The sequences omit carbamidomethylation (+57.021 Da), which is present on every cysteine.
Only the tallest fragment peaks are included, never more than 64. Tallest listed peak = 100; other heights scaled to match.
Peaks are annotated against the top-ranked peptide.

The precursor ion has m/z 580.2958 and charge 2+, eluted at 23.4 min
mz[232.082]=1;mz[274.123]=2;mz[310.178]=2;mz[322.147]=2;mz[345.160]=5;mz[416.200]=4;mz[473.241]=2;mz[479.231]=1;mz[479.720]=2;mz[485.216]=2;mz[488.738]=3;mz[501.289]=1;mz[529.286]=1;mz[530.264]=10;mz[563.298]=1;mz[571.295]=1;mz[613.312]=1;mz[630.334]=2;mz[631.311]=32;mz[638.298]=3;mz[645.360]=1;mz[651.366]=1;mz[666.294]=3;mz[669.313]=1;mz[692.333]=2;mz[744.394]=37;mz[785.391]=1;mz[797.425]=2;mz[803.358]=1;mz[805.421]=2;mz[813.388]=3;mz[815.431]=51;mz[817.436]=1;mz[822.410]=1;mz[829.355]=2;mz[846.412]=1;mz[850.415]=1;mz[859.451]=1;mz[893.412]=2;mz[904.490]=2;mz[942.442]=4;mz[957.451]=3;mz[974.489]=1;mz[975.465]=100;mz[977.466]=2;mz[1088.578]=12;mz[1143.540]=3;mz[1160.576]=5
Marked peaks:
y2 +YK 310.178
y3 +Y 473.241
y4 +G 530.264
y5 +T 631.311
y6 +L 744.394
y7 +A 815.431
y8 +C 975.465
b3 +ALC 345.160
b4 +A 416.200
b5 +L 529.286
b6 +T 630.334
b8 +GY 850.415
y7-H2O 797.425
y8-H2O 957.451
y8-H2O 2+ 479.231
y8-NH3 2+ 479.720
a5 501.289
prec-H2O 2+ 571.295
int(LC) 274.123
Sequence: ALCALTGYYK, probability 0.99
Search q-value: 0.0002; Precursor neutral mass: 1158.577 Da; Cleavage: one end was not made by the enzyme; Order not shown by the fragments: A1-L2, Y9-K10

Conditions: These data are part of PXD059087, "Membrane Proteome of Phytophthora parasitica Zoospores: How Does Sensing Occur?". The biological material was derived from Phytophthora nicotianae. The sample: material: zoospore flagella membrane fraction; time: zoospore stage; medium: V8 liquid medium, then 2% water agar for 7 days, zoospores released in water; extract: membrane-enriched (Mem-PER), SDS-PAGE gel band in-gel tryptic digest. Proteolytic enzyme: trypsin. MS/MS acquired on timsTOF Pro.